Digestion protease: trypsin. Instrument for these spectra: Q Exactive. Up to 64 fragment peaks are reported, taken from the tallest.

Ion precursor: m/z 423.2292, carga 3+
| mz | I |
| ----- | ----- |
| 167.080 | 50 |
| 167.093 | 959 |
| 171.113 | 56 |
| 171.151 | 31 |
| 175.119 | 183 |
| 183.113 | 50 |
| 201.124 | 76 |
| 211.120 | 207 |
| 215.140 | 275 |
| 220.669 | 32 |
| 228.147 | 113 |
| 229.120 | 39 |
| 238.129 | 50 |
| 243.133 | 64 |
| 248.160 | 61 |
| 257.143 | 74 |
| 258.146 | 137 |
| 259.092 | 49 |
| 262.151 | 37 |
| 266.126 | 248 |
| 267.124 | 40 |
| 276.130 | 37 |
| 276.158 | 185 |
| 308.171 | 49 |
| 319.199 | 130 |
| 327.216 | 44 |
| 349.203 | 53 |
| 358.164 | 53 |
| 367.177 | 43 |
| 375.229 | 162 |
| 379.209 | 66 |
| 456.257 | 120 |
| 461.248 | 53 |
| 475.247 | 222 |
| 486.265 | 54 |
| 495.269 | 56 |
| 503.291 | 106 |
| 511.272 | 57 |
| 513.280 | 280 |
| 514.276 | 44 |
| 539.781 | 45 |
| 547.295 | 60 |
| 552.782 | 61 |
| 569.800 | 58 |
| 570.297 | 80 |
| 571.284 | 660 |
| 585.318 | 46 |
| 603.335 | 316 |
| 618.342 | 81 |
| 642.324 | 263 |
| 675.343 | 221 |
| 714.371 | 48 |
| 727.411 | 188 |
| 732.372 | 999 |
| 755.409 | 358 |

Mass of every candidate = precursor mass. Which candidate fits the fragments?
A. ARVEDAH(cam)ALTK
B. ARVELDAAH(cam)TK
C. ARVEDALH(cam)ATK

ARVEDALH(cam)ATK, option C. Matching b and y ions: 7 for A, 7 for B and 12 for C.

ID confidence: 0.90
Marked peaks: 211.120 b2-NH3+, 228.147 b2+, 248.160 y2+, 257.143 y4++, 319.199 y3+, 327.216 b3+, 349.203 y6++, 379.209 internal ALH(cam), 456.257 b4+, 475.247 b8++, 495.269 y4-H2O+, 513.280 y4+, 552.782 b10-NH3++, 571.284 b5+, 642.324 b6+, 727.411 a7+, 755.409 b7+